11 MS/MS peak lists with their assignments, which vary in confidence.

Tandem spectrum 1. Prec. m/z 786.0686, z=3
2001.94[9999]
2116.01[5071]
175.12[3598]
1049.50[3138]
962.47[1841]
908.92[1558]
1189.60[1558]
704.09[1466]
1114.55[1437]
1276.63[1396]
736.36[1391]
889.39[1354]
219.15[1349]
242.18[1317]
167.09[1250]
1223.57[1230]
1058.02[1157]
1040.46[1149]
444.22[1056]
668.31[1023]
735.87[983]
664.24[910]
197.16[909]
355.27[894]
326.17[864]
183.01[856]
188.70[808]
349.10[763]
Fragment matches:
  175.12 y1
  242.18 b2
  355.27 b3
  444.22 y4
  668.31 y6-H2O
  735.87 y12 2+
  962.47 y8
  1049.50 y18-NH3 2+
  1058.02 y18 2+
  1114.55 y19 2+
  1189.60 y10
  1276.63 y11
  2001.94 y17
Suggested sequence: KLISVDTEH(cam)SNIYLQNGPDR
Estimated probability: 0.35
Close rivals: none

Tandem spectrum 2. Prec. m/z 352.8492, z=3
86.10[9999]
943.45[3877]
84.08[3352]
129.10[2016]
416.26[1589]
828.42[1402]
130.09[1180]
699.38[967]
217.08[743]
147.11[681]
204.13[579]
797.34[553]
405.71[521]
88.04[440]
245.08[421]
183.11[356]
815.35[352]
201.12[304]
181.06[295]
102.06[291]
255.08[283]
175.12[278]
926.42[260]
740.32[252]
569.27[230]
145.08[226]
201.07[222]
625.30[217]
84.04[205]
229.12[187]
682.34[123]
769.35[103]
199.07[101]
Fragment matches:
  84.04 imm. E-H2O
  84.08 imm. K-NH3
  86.10 imm. L/I
  88.04 imm. D
  102.06 imm. E
  129.10 y1-H2O
  130.09 y1-NH3
  147.11 y1
  201.12 a2
  204.13 y2
  217.08 DE-CO internal
  229.12 b2
  245.08 DE internal
  405.71 y7-H2O 2+
  569.27 y5-NH3
  699.38 y6
  828.42 y7
  926.42 y8-NH3
  943.45 y8
Suggested sequence: LDELRD(-h2o)EGK
Estimated probability: 0.55
Close rivals: LDELRDE(-h2o)GK, probability 0.30
Same sequence; the site is what is uncertain.

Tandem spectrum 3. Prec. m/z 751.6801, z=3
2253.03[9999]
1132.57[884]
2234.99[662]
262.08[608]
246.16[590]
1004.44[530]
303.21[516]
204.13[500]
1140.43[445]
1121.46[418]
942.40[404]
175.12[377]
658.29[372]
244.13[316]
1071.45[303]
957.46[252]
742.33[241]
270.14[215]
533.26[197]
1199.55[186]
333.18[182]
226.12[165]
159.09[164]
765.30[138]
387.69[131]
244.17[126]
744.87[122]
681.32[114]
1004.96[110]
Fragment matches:
  159.09 imm. W
  175.12 y1
  246.16 y2
  387.69 y6 2+
  744.87 y12 2+
  765.30 b6
  1004.44 b16 2+
  1121.46 b9
  1132.57 y9
  2253.03 precursor
Suggested sequence: WQQQGDLQDTKENREEAR, carrying a sodium ion in place of a proton (+21.982 Da) at an undetermined site
Estimated probability: 0.40
Close rivals: none

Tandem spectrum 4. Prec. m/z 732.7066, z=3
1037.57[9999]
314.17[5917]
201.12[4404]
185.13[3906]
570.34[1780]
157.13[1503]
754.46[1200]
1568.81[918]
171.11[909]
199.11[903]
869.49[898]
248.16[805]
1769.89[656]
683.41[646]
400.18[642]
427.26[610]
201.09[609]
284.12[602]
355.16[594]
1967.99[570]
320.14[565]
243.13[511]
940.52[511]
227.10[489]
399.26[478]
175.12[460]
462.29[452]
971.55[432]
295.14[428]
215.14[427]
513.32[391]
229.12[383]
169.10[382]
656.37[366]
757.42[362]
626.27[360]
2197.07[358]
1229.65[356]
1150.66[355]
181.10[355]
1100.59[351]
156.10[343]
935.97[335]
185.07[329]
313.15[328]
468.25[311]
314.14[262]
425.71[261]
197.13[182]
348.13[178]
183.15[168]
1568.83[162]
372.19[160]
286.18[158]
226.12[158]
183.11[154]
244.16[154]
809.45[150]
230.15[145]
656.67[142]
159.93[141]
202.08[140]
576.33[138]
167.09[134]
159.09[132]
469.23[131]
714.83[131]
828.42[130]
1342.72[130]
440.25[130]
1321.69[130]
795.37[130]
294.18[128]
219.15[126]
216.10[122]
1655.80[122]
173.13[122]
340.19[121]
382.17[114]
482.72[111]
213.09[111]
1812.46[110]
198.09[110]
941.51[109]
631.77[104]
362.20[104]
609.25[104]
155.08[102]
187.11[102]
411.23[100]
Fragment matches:
  201.12 a2
  229.12 b2
  230.15 y2-H2O
  248.16 y2
  462.29 y4
  656.37 y5
  656.67 y17 3+
  757.42 y6
  828.42 y14 2+
  935.97 y16 2+
  971.55 y8
  1100.59 y9
  1229.65 y10
  1342.72 y11
  1568.81 y13
  1769.89 y15
  1967.99 y17
Suggested sequence: DIPTNSPELEETLTH(cam)TITK
Estimated probability: 0.75
Close rivals: none

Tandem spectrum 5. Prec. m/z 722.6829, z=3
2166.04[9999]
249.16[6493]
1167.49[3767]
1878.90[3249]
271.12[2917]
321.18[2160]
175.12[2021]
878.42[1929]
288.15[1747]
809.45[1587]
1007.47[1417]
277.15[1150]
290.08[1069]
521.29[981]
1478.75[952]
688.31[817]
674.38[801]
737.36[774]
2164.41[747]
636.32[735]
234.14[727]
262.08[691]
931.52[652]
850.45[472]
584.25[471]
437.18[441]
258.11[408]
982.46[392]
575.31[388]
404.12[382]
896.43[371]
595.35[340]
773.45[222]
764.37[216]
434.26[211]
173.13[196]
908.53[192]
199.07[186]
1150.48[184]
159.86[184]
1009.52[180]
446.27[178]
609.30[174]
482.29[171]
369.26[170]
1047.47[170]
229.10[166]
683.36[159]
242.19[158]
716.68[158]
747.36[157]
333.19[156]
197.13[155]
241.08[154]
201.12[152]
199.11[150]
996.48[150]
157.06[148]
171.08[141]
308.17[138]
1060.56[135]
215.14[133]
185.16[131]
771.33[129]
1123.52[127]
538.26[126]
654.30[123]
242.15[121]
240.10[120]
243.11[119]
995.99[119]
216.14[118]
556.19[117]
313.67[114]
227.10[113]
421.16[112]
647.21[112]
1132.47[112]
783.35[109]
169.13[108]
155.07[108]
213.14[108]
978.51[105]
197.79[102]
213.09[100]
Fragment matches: -
Suggested sequence: unknown

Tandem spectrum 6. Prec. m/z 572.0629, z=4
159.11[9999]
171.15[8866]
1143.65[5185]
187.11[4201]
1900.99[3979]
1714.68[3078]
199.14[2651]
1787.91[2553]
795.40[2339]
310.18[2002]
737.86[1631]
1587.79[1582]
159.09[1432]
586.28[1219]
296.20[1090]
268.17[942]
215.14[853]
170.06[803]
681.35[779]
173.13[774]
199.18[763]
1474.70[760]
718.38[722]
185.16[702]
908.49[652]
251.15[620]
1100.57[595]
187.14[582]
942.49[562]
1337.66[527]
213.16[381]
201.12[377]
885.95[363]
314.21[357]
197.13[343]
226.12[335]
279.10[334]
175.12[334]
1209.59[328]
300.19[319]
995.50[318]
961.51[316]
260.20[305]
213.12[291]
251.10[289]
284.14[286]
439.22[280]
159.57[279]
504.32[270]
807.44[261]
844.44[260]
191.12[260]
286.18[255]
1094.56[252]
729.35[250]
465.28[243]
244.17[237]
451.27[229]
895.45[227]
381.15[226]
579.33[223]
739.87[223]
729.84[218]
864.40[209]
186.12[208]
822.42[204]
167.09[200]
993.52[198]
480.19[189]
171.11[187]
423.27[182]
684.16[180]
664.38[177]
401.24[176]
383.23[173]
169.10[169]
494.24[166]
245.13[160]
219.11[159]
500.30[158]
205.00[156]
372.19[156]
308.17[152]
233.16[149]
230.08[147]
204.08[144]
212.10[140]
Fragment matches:
  159.09 imm. W
  159.11 VS-CO internal
  169.10 VS-H2O internal
  171.15 a2
  173.13 TV-CO internal
  185.16 VL-CO internal
  187.11 VS internal
  187.14 LT-CO internal
  197.13 LT-H2O internal
  199.14 b2
  201.12 TV internal
  213.16 VL internal
  215.14 LT internal
  251.15 LH internal
  268.17 b3-H2O
  286.18 b3
  296.20 VLT-H2O internal
  300.19 SVL internal
  310.18 y2
  314.21 VLT internal
  372.19 GK(cam)E internal
  401.24 SVLT internal
  439.22 y3
  451.27 TVLH internal
  494.24 LHQD internal
  681.35 y5
  729.35 y11-NH3 2+
  737.86 y11 2+
  795.40 y6
  885.95 y14-NH3 2+
  908.49 y7
  942.49 y15-NH3 2+
  1094.56 y8
  1209.59 y9
  1337.66 y10
  1474.70 y11
  1587.79 y12
  1787.91 y14
  1900.99 y15
Suggested sequence: VVSVLTVLHQDWLNGK(cam)EYK
Estimated probability: 0.70
Close rivals: none

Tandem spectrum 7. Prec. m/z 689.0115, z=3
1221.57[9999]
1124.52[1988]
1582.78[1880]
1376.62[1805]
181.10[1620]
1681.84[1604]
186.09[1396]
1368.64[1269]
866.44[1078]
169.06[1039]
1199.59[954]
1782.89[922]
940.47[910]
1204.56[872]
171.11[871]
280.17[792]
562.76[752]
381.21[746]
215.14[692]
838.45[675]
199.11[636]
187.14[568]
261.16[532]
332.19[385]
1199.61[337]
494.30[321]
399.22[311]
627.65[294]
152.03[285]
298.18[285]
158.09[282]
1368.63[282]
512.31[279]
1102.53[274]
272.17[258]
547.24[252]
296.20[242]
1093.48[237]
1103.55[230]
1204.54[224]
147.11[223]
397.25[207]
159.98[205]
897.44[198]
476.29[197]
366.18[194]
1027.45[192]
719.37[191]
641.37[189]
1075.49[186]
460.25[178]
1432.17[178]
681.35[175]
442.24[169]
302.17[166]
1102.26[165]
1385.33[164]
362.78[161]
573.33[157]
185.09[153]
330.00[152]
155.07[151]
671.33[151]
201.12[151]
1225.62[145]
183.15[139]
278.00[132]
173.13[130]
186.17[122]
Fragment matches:
  147.11 y1
  158.09 a2
  169.06 b2-NH3
  171.11 PT-CO internal
  173.13 TV-CO internal
  181.10 PT-H2O internal
  185.09 PS internal
  186.09 b2
  187.14 TL-CO internal
  199.11 PT internal
  201.12 TV internal
  215.14 TL internal
  261.16 y2
  280.17 PTV-H2O internal
  298.18 PTV internal
  302.17 TVT internal
  332.19 y3
  366.18 b4-H2O
  399.22 PTVT internal
  442.24 y4-H2O
  460.25 y4
  512.31 PTVTL internal
  562.76 y10 2+
  573.33 y5
  940.47 y17 2+
  1124.52 y10
  1204.54 y11-NH3
  1221.57 y11
  1368.64 y12
  1582.78 y14
  1681.84 y15
  1782.89 y16
Suggested sequence: ANPTVTLFPPSSEELQANK plus a sodium ion in place of a proton (+21.982 Da), site not determined
Estimated probability: 0.90
Close rivals: none

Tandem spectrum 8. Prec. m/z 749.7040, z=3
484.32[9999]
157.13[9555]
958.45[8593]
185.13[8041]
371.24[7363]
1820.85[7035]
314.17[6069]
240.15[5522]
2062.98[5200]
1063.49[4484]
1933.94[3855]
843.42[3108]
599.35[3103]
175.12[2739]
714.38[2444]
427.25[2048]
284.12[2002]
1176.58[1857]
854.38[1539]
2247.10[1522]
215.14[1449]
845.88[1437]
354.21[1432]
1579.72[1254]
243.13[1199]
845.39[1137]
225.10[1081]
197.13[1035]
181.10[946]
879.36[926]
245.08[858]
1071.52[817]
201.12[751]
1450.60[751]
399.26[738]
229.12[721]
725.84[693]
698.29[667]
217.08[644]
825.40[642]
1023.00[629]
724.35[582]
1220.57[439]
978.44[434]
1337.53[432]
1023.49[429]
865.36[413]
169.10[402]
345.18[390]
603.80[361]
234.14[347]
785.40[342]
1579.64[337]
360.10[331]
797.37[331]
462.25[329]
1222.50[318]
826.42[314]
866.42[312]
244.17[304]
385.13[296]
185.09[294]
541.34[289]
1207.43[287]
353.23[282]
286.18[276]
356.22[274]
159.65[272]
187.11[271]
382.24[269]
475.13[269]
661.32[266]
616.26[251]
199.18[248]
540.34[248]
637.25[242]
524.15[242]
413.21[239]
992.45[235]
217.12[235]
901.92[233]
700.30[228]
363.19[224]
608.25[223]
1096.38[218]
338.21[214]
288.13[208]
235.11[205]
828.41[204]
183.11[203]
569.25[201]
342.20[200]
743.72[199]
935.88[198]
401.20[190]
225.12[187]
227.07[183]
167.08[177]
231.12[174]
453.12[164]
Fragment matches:
  157.13 a2
  175.12 y1
  185.13 b2
  197.13 PV internal
  201.12 ID-CO internal
  215.14 LE-CO internal
  217.08 DE-CO internal
  227.07 DE-H2O internal
  229.12 ID internal
  243.13 LE internal
  245.08 DE internal
  286.18 a3
  314.17 b3
  338.21 LEI-H2O internal
  342.20 LID internal
  353.23 y3-H2O
  354.21 y3-NH3
  356.22 LEI internal
  360.10 DED internal
  371.24 y3
  399.26 a4
  413.21 y7-H2O 2+
  427.25 b4
  475.13 DEDD internal
  484.32 y4
  540.34 b5
  599.35 y5
  661.32 y11 2+
  714.38 y6
  725.84 y12 2+
  825.40 y7-H2O
  843.42 y7
  845.39 y14-H2O 2+
  845.88 y14-NH3 2+
  854.38 y14 2+
  901.92 y15-H2O 2+
  958.45 y8
  1023.00 y17-H2O 2+
  1023.49 y17-NH3 2+
  1063.49 b9
  1071.52 y9
  1176.58 b10
  1579.72 y13
  1820.85 y15
  1933.94 y16
  2062.98 y17
  2247.10 precursor
Suggested sequence: ALEILQEEDLIDEDDIPVR + a sodium ion in place of a proton (+21.982 Da) (site open)
Estimated probability: 0.90
Close rivals: none

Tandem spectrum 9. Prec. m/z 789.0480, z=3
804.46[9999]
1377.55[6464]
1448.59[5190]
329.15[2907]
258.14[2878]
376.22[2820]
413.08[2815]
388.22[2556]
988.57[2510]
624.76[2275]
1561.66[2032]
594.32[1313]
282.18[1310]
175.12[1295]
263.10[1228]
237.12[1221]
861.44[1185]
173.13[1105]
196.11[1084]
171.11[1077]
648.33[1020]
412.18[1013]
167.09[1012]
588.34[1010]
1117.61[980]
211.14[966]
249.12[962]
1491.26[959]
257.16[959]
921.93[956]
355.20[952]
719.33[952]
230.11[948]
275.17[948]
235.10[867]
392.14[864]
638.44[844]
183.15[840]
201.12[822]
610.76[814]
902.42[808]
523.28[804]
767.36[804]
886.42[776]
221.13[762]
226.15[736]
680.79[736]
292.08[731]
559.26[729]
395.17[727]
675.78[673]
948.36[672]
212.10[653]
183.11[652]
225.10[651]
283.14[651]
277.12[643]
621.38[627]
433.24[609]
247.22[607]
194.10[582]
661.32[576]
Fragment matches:
  183.15 LP-CO internal
  196.11 b2-H2O
  211.14 LP internal
  212.10 TQ-H2O internal
  221.13 TF-CO internal
  230.11 TQ internal
  235.10 FS internal
  249.12 TF internal
  257.16 y2-H2O
  258.14 y2-NH3
  275.17 y2
  282.18 ALP internal
  292.08 C(cam)M internal
  329.15 b3
  376.22 y3
  395.17 GHEA internal
  412.18 b4-H2O
  433.24 LAFT internal
  523.28 y4
  559.26 b5-H2O
  594.32 y5
  624.76 b11 2+
  804.46 y7
  886.42 b16 2+
  921.93 b17 2+
  988.57 y9
  1117.61 y10
  1377.55 b12
  1448.59 b13
  1561.66 b14
Suggested sequence: (fo)-KGDTFSC(cam)MVGHEALPLAFTQK
Estimated probability: 0.40
Close rivals: none

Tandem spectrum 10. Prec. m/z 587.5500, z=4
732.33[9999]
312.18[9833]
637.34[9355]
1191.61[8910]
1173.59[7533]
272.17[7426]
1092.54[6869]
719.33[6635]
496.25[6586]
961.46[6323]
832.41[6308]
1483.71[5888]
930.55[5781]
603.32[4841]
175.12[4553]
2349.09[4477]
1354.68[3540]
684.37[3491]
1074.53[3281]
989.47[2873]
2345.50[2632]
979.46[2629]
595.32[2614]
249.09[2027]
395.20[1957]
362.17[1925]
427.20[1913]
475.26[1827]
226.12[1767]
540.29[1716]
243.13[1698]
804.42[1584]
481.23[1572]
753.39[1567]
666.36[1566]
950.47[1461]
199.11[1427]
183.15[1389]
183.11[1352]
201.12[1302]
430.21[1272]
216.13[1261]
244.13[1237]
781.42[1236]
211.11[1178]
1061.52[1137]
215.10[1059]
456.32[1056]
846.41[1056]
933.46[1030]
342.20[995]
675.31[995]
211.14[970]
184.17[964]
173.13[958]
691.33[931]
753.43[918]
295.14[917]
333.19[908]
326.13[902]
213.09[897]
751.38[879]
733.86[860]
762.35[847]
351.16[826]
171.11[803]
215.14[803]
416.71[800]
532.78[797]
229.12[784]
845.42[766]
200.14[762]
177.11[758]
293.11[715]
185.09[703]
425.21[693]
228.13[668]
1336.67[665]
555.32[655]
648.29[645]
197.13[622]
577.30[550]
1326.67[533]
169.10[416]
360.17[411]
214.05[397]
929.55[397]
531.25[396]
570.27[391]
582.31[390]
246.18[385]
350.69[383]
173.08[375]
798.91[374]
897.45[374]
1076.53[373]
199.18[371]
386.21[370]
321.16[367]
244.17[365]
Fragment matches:
  175.12 y1
  183.15 PL-CO internal
  200.14 LN-CO internal
  201.12 LD-CO internal
  211.14 PL internal
  215.14 EL-CO internal
  228.13 LN internal
  229.12 LD internal
  243.13 EL internal
  293.11 YE internal
  312.18 y2
  342.20 ELV internal
  416.71 b7-H2O 2+
  427.20 y3
  481.23 b8-H2O 2+
  540.29 y4
  637.34 y5
  733.86 b12-NH3 2+
  751.38 y6
  798.91 b13 2+
  832.41 b7-H2O
  961.46 b8-H2O
  979.46 b8
  1074.53 b9-H2O
  1092.54 b9
  1191.61 b10
  1326.67 a11
  1336.67 b11-H2O
  1354.68 b11
  1483.71 b12
Suggested sequence: EGAIH(cam)REELVYELNPLDHR
Estimated probability: 0.30
Close rivals: (cam)-EGAIHREELVYELNPLDHR, probability 0.25; EGAIHRE(cam)ELVYELNPLDHR, probability 0.05; E(cam)GAIHREELVYELNPLDHR, probability 0.05
Same sequence; the site is what is uncertain.

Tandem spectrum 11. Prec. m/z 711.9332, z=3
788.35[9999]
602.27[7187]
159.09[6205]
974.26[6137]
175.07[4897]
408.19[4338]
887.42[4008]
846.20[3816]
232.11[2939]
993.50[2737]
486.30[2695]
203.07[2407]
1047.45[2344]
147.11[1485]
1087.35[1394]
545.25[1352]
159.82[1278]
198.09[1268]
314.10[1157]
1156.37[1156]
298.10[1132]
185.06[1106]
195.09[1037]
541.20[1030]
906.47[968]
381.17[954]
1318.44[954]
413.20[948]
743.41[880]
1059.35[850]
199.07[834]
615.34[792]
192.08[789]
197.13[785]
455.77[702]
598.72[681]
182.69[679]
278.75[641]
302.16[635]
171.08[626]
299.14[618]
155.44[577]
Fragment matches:
  147.11 y1
  159.09 imm. W
  175.07 a2
  185.06 b2-H2O
  195.09 GH internal
  203.07 b2
  298.10 HC(cam) internal
  381.17 WGH internal
  408.19 y3
  541.20 WGHC(cam) internal
  545.25 y4
  602.27 y5
  788.35 y6
  846.20 b7
  887.42 y7
  974.26 b8
  1047.45 y8
  1087.35 b9
Suggested sequence: DSEC(cam)C(cam)GDQLC(cam)VWGHC(cam)TK with a sodium ion in place of a proton (+21.982 Da); the site is not settled
Estimated probability: 0.90
Close rivals: none

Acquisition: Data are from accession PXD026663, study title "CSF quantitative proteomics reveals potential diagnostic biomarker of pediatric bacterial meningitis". The biological material was derived from Homo sapiens. The digestion used trypsin. Data were collected on Q Exactive. Charge deconvolution was applied to those fragments whose charge was readable.